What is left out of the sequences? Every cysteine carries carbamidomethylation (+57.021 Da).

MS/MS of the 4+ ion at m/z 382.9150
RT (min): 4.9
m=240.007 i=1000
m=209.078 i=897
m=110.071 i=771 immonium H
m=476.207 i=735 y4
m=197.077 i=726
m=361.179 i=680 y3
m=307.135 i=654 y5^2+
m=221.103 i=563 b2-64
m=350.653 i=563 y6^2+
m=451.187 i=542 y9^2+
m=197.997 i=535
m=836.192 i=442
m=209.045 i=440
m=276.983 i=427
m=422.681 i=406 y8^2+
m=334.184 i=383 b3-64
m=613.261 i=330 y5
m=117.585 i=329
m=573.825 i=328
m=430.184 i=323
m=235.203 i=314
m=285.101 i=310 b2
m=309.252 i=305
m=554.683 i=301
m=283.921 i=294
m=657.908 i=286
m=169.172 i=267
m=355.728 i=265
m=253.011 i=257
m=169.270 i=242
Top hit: M[Oxidation]HLETGGSSHDEGR (confident, 99%)
PTMs: oxidation on M1 | Formula: C59H93N21O25S | Share of listed intensity explained: 43% | Bond coverage: 7 of 13 | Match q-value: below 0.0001 | Source protein: Uncharacterized protein (NITMOv2_1768, A0A0K2GB67) | Protein positions: 83-96 | Protein's organism: Nitrospira moscoviensis

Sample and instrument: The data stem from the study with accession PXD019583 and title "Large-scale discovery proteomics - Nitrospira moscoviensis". The sample was prepared from Nitrospira moscoviensis. Experimental condition: run type: fraction series; strain: M-1; genome: NZ_CP011801.1; material: cells; medium: NOB mineral salts medium with nitrite; setting: membrane bioreactor, steady state; extract: soluble protein fraction, high pH reversed-phase fractionated; fraction: high pH fraction 6. Proteins were subjected to digestion with trypsin. The data come from Q Exactive.